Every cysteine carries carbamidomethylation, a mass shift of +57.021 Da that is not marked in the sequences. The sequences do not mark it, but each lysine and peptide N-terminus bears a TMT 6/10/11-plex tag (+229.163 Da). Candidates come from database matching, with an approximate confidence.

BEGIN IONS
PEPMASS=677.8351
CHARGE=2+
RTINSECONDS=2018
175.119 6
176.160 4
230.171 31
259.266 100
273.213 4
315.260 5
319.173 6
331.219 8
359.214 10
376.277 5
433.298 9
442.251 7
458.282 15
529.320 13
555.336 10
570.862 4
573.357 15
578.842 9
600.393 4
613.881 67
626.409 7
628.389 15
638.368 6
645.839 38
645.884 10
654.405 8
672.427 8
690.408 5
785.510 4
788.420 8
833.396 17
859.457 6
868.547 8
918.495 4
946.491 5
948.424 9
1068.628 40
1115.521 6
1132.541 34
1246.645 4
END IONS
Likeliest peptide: LDAVCASM[Oxidation]SR, probability 90%
Modifications: oxidation on M8 | Intensity explained: 31% | Cleavages seen: 7 of 9 | Organism: Bacillus subtilis | Precursor neutral mass: 1353.656 Da
What each peak is:
175.119  y1
230.171  cleaved tag
315.260  a1
458.282  b2
529.320  b3
600.393  a4
628.389  b4
645.839  precursor-CH4SO++
788.420  b5
833.396  y8-CH4SO
859.457  b6
918.495  a7
946.491  b7
948.424  y9-CH4SO

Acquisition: Species of origin: Bacillus subtilis PY79. Proteins were digested with trypsin. The mass spectrometer was Orbitrap Fusion.